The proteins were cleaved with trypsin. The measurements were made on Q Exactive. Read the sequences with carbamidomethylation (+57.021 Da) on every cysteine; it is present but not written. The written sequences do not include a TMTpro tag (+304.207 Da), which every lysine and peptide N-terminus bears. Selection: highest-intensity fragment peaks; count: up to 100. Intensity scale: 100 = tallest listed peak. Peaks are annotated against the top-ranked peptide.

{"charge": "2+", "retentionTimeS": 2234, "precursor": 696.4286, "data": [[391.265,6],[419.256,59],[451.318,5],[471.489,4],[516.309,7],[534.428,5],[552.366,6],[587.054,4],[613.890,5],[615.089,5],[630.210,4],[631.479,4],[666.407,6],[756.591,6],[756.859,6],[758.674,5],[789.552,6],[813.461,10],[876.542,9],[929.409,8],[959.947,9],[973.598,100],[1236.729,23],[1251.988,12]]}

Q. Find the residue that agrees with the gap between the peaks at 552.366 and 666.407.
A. For a gap of 114.041, the match is asparagine (N), with residue mass 114.043.

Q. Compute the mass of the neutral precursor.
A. 1390.843 Da, i.e. (m/z − 1.00728) × 2.

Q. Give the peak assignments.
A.
  451.318 y1
  552.366 y2
  666.407 y3
  876.542 y5
  973.598 y6
  419.256 b1
  516.309 b2
  391.265 a1

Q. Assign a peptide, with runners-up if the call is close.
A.
  NPPINTK (98%)